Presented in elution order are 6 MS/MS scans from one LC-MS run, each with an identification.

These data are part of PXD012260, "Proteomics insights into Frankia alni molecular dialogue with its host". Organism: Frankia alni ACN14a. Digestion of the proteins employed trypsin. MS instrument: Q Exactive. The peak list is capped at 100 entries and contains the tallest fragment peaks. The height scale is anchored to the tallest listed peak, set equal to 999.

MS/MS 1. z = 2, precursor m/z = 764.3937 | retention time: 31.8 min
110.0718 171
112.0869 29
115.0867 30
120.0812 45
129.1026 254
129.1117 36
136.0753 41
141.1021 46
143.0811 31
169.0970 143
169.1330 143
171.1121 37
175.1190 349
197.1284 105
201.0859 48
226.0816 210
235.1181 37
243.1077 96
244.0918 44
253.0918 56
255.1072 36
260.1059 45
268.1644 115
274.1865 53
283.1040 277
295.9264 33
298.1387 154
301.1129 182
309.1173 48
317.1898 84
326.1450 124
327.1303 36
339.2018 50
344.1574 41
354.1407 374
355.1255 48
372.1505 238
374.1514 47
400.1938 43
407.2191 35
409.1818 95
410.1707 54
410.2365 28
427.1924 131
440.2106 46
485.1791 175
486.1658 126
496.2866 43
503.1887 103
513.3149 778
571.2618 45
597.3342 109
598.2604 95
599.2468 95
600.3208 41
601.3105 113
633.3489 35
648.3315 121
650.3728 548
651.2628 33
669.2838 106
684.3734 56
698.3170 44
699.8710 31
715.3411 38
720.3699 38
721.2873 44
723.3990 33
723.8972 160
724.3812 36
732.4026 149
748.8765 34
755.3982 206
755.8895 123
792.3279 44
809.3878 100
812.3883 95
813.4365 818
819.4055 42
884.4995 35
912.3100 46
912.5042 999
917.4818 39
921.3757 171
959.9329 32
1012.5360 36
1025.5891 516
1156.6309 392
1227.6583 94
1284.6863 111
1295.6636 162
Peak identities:
110.07 imm(H)
112.09 imm(R-NH3)
115.09 int AA-CO
129.11 imm(R)
136.08 imm(Y)
143.08 int AA
169.13 int PV-CO
171.11 int VA
175.12 y1
197.13 int PV
226.08 b2-H2O
235.12 int HP
243.11 int NGA
244.09 b2
260.11 int GAM
268.16 int PVA
283.10 b3-H2O
301.11 b3
317.19 y3
339.20 int PVAA
344.16 a4
354.14 b4-H2O
355.13 b4-NH3
372.15 b4
374.15 int NGAM
407.22 y7^2
485.18 b5-H2O
486.17 b5-NH3
496.29 y5-NH3
503.19 b5
513.31 y5
598.26 b6-H2O
599.25 b6-NH3
633.35 y6-NH3
650.37 y6
698.32 b7-NH3
699.87 y13^2
715.34 b7
813.44 y7
912.50 y8
1025.59 y9
1156.63 y10
1227.66 y11
1284.69 y12
Ranking:
1. ENGAMIVYHPVAAR - high, 99%
Formula: C67H106N20O19S | Theoretical neutral mass: 1526.7664 Da | Bond coverage: 11 of 13 | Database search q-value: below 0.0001 | Precursor neutral mass: 1526.773 Da | Order not fixed by the main ion series: P10-V11

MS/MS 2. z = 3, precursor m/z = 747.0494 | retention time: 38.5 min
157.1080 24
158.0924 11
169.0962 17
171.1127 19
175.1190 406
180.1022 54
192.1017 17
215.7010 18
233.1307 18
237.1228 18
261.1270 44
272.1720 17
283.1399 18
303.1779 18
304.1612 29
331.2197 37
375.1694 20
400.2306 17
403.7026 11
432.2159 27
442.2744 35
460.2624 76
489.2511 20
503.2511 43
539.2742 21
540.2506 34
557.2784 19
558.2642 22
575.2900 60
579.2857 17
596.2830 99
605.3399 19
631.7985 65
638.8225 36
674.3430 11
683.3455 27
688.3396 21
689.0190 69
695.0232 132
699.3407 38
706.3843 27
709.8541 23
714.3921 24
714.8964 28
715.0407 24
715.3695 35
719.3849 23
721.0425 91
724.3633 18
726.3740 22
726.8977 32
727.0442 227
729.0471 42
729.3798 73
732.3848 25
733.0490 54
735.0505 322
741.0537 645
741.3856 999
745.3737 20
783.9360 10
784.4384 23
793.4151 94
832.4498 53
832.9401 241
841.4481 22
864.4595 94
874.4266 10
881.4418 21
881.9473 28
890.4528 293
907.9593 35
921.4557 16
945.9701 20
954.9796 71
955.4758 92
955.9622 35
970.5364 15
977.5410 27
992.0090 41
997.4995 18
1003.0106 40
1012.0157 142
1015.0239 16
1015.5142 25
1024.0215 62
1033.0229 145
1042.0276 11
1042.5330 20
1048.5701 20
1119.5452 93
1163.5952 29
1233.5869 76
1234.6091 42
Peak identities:
157.11 y1-H2O
158.09 y1-NH3
171.11 int LG
175.12 y1
233.13 a2
261.13 b2
303.18 y5^2
403.70 b7^2
442.27 y4
503.25 b9^2
596.28 b11^2
605.34 y5
631.80 b12^2
688.34 b13^2
706.38 y6
741.05 p-H2O^3
741.39 p-NH3^3
793.42 y7
864.46 y8
977.54 y9
1024.02 b20-H2O^2
1033.02 b20^2
1048.57 y10
1163.60 y11
Ranking:
1. M(ox)LGHLTHAQADALASTYPLGR - high, 99%
Formula: C97H155N29O30S | Theoretical neutral mass: 2238.1215 Da | Bond coverage: 12 of 20 | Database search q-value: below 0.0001 | Precursor neutral mass: 2238.126 Da | Order not fixed by the main ion series: M1-L2, G3-H7, A8-Q9, P18-G20

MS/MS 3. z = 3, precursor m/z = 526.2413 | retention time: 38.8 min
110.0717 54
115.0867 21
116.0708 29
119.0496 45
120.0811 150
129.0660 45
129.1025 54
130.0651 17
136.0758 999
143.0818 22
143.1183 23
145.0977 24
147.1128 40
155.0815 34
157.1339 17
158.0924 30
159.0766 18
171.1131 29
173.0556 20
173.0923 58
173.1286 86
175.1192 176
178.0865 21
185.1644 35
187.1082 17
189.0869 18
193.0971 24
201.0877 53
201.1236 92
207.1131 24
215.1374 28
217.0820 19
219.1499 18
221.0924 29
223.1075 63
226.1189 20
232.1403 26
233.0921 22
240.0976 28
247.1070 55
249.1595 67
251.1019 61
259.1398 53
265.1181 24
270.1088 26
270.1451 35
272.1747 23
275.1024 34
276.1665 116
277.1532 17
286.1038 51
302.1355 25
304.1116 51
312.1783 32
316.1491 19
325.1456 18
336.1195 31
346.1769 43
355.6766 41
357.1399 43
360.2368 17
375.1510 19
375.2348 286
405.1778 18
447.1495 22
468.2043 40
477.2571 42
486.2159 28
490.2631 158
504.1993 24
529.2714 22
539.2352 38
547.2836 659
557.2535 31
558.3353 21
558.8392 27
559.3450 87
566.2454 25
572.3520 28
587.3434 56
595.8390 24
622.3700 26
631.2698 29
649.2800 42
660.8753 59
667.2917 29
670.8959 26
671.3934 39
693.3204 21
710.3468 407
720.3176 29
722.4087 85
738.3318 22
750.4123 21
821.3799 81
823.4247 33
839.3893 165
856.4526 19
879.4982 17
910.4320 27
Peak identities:
136.08 imm(Y)
145.10 int TA-CO
155.08 int TA-H2O
158.09 y1-NH3
173.06 int GD
173.09 int TA
173.13 int SI-CO
175.12 y1
189.09 int DT-CO
193.10 int YG-CO
201.09 int AE
201.12 int SI
217.08 int DT
221.09 int YG
223.11 a2
233.09 b2-H2O
251.10 b2
259.14 y2-NH3
276.17 y2
286.10 int SDT-H2O
302.14 int TAE
304.11 int SDT
316.15 int ISD
336.12 int YGD
346.18 b3-H2O
355.68 y6^2
375.15 int SDTA
375.23 y3
490.26 y4
529.27 y5-H2O
547.28 y5
566.25 b5
649.28 b6-H2O
667.29 b6
693.32 y6-NH3
710.35 y6
720.32 b7-H2O
738.33 b7
821.38 y7-H2O
839.39 y7
910.43 y8
Ranking:
1. YSISDTAEYGDVTR - high, 99%
Formula: C67H101N17O27 | Theoretical neutral mass: 1575.7053 Da | Bond coverage: 10 of 13 | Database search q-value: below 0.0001 | Precursor neutral mass: 1575.702 Da | Order not fixed by the main ion series: Y1-S2, I3-D5

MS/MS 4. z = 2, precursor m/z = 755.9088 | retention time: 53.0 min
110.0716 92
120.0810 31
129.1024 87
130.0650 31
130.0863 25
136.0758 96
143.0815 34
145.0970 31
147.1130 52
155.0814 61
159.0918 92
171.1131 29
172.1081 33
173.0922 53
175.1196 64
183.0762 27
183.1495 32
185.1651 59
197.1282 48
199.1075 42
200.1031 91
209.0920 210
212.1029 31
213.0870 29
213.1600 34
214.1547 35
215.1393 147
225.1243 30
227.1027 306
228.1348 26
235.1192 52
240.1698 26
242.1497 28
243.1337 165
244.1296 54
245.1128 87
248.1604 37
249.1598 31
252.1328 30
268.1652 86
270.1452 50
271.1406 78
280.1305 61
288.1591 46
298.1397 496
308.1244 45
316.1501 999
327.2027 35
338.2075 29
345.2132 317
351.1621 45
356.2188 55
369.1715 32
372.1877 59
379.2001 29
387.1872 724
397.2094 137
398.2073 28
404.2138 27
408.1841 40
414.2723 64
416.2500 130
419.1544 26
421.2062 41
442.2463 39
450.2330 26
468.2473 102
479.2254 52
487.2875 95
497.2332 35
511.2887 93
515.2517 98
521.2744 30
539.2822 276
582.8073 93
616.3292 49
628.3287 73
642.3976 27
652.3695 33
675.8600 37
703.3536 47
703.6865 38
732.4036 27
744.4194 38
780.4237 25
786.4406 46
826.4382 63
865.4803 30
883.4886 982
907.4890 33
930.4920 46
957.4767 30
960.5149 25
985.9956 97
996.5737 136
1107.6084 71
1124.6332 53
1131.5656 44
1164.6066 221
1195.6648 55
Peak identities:
129.10 y1-H2O
130.09 y1-NH3
143.08 int AA
145.10 int TA-CO
147.11 y1
155.08 int PG
171.11 int GL
172.11 int AQ-CO
173.09 int TA
199.11 int PT
200.10 int AQ
214.15 int QI-CO
215.14 int LE-CO
225.12 int LE-H2O
227.10 b2-H2O
242.15 int QI
243.13 int LE
244.13 int TAA
245.11 b2
248.16 y2
252.13 int APT-H2O
268.17 int IPG
270.15 int APT
271.14 int AAQ
298.14 b3-H2O
316.15 b3
327.20 y3-H2O
345.21 y3
372.19 int TAAQ
387.19 b4
397.21 int PGLE
416.25 y4
442.25 y9^2
468.25 int PGLEA
487.29 y5
497.23 b5-H2O
539.28 int PGLEAA
616.33 y6
628.33 b6
675.86 y14-NH3^2
786.44 y8
865.48 y9-H2O
883.49 y9
996.57 y10
1107.61 y11-NH3
1124.63 y11
1195.66 y12
Ranking:
1. (ac)-TTAAQIPGLEAAPTK - high, 99%
Formula: C66H111N17O23 | Theoretical neutral mass: 1509.8039 Da | Bond coverage: 12 of 14 | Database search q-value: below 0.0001 | Precursor neutral mass: 1509.803 Da | Order not fixed by the main ion series: T1-T2, G8-L9

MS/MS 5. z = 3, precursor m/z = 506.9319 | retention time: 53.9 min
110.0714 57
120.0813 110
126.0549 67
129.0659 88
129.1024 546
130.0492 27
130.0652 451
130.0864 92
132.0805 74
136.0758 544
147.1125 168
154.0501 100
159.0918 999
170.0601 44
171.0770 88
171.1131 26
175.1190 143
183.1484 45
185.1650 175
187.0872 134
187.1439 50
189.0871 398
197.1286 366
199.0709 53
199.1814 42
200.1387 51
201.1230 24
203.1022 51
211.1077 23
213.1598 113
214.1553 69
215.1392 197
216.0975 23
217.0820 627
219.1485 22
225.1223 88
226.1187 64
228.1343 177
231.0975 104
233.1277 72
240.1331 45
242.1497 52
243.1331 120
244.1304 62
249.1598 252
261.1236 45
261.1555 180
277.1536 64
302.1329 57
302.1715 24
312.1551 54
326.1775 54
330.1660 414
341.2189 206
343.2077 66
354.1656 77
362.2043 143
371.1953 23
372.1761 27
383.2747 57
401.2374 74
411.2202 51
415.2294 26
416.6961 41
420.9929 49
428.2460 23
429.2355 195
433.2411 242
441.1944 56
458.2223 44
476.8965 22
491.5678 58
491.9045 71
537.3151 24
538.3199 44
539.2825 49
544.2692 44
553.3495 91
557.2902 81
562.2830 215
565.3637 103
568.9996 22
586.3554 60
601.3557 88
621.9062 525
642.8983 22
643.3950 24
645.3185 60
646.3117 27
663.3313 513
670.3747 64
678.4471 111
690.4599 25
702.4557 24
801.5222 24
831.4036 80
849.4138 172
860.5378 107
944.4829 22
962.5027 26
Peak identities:
129.10 y1-H2O
130.09 y1-NH3
147.11 y1
159.09 imm(W)
185.17 int LV-CO
189.09 a2
199.07 b2-H2O
200.14 int VQ-CO
203.10 int TE-CO
213.16 int LV
214.16 int QI-CO
215.14 int EL-CO
216.10 int TN
217.08 b2
225.12 int EL-H2O
228.13 int VQ
231.10 int TE
242.15 int QI
243.13 int EL
244.13 y2-NH3
261.16 y2
302.13 int TEA
302.17 a3
312.16 b3-H2O
330.17 b3
341.22 int LVQ
362.20 y3
401.24 a4
411.22 b4-H2O
415.23 y4-H2O
416.70 y7-NH3^2
429.24 b4
433.24 y4
539.28 b5-H2O
544.27 y5-H2O
557.29 b5
562.28 y5
645.32 y6-H2O
646.31 y6-NH3
663.33 y6
670.37 b6
831.40 y7-H2O
849.41 y7
944.48 y8-H2O
962.50 y8
Ranking:
1. SELVQIWTEATNK - high, 99%
Formula: C67H107N17O23 | Theoretical neutral mass: 1517.7726 Da | Bond coverage: 11 of 12 | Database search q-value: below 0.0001 | Precursor neutral mass: 1517.774 Da | Order not fixed by the main ion series: S1-E2

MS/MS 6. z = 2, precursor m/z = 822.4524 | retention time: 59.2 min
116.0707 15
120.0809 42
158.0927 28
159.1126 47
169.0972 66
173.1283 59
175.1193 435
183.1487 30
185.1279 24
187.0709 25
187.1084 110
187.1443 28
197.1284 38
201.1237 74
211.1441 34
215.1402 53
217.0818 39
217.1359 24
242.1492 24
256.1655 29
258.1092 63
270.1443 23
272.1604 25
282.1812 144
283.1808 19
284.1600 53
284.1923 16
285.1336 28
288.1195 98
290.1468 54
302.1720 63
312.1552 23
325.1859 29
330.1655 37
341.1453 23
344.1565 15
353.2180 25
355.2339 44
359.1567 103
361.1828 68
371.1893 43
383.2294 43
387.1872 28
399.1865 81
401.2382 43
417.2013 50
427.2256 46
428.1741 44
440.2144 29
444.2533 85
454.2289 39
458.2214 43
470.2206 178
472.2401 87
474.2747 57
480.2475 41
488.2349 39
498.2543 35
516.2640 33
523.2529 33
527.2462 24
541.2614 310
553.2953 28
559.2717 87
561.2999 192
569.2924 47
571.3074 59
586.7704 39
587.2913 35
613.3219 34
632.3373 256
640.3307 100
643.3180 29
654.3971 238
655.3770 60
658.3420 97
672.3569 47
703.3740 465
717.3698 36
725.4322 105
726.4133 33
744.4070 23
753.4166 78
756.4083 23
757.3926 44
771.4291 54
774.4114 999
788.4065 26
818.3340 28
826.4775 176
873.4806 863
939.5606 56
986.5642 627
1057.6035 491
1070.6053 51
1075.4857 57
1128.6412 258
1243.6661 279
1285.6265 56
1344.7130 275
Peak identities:
158.09 y1-NH3
159.11 a2
169.10 b2-H2O
173.13 int SI-CO
175.12 y1
185.13 int AL
187.07 int DA
187.11 b2
187.14 int IT-CO
197.13 int IT-H2O
201.12 int SI
215.14 int IT
217.08 int TD
242.15 int VAA
256.17 int AAL
258.11 int DAA
272.16 int ASL
282.18 b3-H2O
284.16 int SIT-H2O
288.12 int TDA
290.15 y2
302.17 int SIT
312.16 int ITD-H2O
330.17 int ITD
344.16 y3-NH3
355.23 int AALV
359.16 int TDAA
361.18 y3
383.23 b4-H2O
387.19 int SLAD
401.24 b4
417.20 int SITD
498.25 b5-H2O
516.26 b5
561.30 y5
569.29 b6-H2O
632.34 y6
640.33 b7-H2O
658.34 b7
703.37 y7
753.42 b8-H2O
756.41 y8-H2O
757.39 y8-NH3
771.43 b8
774.41 y8
873.48 y9
986.56 y10
1057.60 y11
1128.64 y12
1243.67 y13
1344.71 y14
Ranking:
1. VSITDAALVAAASLADR - high, 99%
Formula: C70H122N20O25 | Theoretical neutral mass: 1642.8890 Da | Bond coverage: 14 of 16 | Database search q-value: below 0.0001 | Precursor neutral mass: 1642.890 Da | Order not fixed by the main ion series: V1-S2, S13-L14
Probable co-eluting peptide: FHTFALAGDDPLLMLTAPIPATR (3+), giving b2 285.13, y6 654.40, b6 717.37, y7 725.43, b7 788.41, y8 826.48, y9 939.56, y10 1070.61, b10 1075.49, b12 1285.63